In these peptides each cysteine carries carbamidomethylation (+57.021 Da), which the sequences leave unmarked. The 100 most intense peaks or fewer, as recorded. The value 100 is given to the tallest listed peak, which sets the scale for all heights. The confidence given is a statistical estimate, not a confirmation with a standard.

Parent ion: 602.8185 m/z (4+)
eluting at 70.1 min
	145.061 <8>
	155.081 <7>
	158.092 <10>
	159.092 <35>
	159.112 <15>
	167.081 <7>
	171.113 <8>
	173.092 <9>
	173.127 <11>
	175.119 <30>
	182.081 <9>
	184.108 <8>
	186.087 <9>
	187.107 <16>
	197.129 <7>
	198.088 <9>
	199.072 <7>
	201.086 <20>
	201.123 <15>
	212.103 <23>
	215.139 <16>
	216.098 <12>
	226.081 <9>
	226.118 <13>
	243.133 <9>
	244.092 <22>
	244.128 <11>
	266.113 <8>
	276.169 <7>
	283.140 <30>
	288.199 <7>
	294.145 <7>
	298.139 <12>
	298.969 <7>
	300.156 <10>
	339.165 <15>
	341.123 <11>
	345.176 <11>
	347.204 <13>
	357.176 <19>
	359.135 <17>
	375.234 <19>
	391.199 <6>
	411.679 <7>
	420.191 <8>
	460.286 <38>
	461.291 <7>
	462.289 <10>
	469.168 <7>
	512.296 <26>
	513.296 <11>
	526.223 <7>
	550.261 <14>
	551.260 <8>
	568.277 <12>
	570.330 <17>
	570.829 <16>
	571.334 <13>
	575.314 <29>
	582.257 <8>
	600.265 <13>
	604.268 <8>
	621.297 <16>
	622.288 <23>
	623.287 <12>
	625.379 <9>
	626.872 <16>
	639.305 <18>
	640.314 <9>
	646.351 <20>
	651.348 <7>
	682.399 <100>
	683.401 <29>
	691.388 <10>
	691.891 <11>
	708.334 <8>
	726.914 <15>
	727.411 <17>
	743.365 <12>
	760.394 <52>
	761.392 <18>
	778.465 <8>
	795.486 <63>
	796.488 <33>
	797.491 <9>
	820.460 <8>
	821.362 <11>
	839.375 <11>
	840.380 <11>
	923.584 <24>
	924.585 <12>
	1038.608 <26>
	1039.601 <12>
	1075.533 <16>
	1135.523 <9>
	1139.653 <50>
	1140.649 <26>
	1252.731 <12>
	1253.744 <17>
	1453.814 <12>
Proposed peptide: QDLPNAMSVAEITDKLGLHSLR
Chance of being right: 99%
PTMs: none; Molecular formula: C103H174N30O34S; Calculated monoisotopic mass: 2407.2529 Da; Precursor error: -3.3 ppm; Intensity explained: 68%; Bond coverage: 17 of 21; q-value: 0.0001; Protein: ADP-ribosylation factor (MMYC01_203001, A0A175W7B7); Location: 131-152; Taxon: Madurella mycetomatis; Order not shown by the fragments: Q1-D2, P4-N5, M7-V9
Peaks accounted for: 158.092 = y1-NH3, 159.112 = int. SV-CO, 171.113 = int. VA, 173.092 = int. AE-CO, 173.127 = int. SL-CO, 175.119 = y1, 184.108 = int. PN-CO, 186.087 = int. NA, 187.107 = int. SV, 197.129 = int. IT-H2O, 201.086 = int. AE, 201.123 = int. SL, 212.103 = int. PN, 215.139 = int. IT, 216.098 = a2, 226.081 = b2-H2O, 243.133 = int. EI, 244.092 = b2, 244.128 = int. DK, 283.140 = int. PNA, 288.199 = y2, 300.156 = int. VAE, 339.165 = b3-H2O, 345.176 = int. TDK, 357.176 = b3, 375.234 = y3, 462.289 = y8 2+, 512.296 = y4, 513.296 = y4 M+1, 550.261 = b5-H2O, 551.260 = b5-H2O M+1, 568.277 = b5, 570.330 = y10 2+, 570.829 = y10 2+ M+1, 571.334 = y10 2+ M+2, 621.297 = b6-H2O, 622.288 = b6-NH3, 623.287 = b6-NH3 M+1, 625.379 = y5, 626.872 = y11 2+, 639.305 = b6, 640.314 = b6 M+1, 682.399 = y6, 683.401 = y6 M+1, 691.388 = y12 2+, 691.891 = y12 2+ M+1, 726.914 = y13 2+, 727.411 = y13 2+ M+1, 778.465 = y7-NH3, 795.486 = y7, 796.488 = y7 M+1, 797.491 = y7 M+2, 839.375 = b8-H2O, 840.380 = b8-H2O M+1, 923.584 = y8, 924.585 = y8 M+1, 1038.608 = y9, 1139.653 = y10, 1140.649 = y10 M+1, 1252.731 = y11, 1253.744 = y11 M+1

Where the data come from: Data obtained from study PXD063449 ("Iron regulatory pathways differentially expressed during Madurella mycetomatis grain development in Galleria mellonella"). This sample is of Madurella mycetomatis origin. Experimental condition: strain: MM55; material: mycelia; treatment: iron limitation; time: 7 days; medium: iron-deplete yeast nitrogen base with glucose and glutamine, pH 6.5; extract: SDS lysate, FASP tryptic digest. The digest was prepared with trypsin. Instrument: Q Exactive; fragmentation: HCD.